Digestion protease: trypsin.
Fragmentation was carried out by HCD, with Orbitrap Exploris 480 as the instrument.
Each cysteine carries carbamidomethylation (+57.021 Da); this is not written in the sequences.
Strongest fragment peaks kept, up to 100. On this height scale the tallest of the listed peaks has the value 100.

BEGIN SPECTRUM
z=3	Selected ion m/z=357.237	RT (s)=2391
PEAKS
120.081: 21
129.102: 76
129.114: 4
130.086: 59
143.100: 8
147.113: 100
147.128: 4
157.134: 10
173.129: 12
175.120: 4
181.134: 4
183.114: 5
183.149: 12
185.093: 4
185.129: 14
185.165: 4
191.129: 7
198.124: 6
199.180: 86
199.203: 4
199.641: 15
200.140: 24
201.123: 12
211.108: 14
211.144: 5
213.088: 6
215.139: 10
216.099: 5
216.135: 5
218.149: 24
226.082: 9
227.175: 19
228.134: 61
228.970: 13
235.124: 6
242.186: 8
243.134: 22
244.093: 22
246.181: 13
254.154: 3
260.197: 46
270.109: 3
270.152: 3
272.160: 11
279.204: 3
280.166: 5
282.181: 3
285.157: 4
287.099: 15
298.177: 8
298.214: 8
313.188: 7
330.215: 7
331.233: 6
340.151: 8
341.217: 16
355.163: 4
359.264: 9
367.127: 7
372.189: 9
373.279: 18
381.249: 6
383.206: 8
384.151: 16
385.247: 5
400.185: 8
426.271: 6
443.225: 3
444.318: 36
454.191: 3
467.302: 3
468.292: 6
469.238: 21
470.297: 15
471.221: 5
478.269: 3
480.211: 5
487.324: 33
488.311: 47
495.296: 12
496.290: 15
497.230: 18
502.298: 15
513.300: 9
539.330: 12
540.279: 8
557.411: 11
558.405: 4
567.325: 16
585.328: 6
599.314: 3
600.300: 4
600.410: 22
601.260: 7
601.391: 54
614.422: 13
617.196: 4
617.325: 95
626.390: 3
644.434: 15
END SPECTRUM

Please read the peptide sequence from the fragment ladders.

The neutral mass calculated from the precursor m/z 357.237 and charge 3+ is 1068.689 Da.

y ladder as read from the C-terminus, with water plus a proton (19.018) as the base:
y1 147.113: +128.095 = K
y2 260.197: +113.084 = L/I
y3 373.279: +113.082 = L/I
y4 444.318: +71.039 = A
y5 557.411: +113.093 = L/I
y6 644.434: +87.023 = S
Whole peptide (MH+) minus the last y ion: 425.26 = an unresolved gap

For the b series, read from the N-terminus and start from a proton (1.007):
b2 216.135: +215.128 = possibly K + S (order not shown)
b3 313.188: +97.053 = P
b4 426.271: +113.083 = L/I
b5 513.300: +87.029 = S
b6 626.390: +113.090 = L/I

Sequence with mass gaps: <gap 215.128>PLSLALLK. Any L could be I.

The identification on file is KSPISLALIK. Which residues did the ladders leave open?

215.128: KS, 215.127 by calculation
The peptide's calculated mass is 1068.691 Da.

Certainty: high
Fragment ions:
147.113 → y1
129.102 → y1-H2O
130.086 → y1-NH3
260.197 → y2
444.318 → y4
373.279 → y3
644.434 → y6
495.296 → b5-H2O
557.411 → y5
272.160 → int SLA
513.300 → b5
298.177 → int SPI
298.214 → int LAL
242.186 → y2-H2O
313.188 → b3
426.271 → b4
198.124 → b2-H2O
280.166 → int SPI-H2O
216.135 → b2
385.247 → int ISLA
626.390 → b6
279.204 → y5²⁺